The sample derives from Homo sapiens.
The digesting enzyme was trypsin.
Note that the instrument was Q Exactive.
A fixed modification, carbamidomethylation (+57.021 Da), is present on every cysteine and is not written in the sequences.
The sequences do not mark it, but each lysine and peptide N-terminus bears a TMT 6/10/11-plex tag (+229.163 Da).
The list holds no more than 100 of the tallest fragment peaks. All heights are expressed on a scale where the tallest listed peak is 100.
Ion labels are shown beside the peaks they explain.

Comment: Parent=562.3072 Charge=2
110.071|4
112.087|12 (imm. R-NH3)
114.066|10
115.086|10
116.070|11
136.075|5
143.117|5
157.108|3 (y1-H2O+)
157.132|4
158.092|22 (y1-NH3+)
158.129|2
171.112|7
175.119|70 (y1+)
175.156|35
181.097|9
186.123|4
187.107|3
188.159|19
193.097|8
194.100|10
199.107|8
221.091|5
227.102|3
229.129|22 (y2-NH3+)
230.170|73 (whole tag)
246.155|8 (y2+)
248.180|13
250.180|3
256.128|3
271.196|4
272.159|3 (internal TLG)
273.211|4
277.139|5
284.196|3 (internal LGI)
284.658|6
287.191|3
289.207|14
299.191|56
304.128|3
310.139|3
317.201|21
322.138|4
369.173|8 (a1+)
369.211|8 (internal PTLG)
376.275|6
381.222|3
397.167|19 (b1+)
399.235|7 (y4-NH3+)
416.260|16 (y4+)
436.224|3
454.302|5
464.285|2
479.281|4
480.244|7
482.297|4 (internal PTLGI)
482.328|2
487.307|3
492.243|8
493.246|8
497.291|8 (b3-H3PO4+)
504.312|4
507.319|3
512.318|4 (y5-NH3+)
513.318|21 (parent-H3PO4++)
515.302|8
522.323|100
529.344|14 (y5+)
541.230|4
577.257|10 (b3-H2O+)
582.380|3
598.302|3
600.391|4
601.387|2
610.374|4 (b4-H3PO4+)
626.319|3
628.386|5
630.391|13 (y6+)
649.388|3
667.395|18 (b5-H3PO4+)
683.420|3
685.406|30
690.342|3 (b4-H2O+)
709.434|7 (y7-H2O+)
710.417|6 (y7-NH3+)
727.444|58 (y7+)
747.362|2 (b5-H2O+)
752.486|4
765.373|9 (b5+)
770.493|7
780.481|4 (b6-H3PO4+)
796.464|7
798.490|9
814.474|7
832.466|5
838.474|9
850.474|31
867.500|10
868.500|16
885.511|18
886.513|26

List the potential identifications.
1. S[Phospho]PTLGIAR (99%)

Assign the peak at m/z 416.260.
The signal at m/z 416.260 is annotated y4+: the last 4 residues (GIAR), charge 1+.

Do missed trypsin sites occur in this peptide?
None were missed.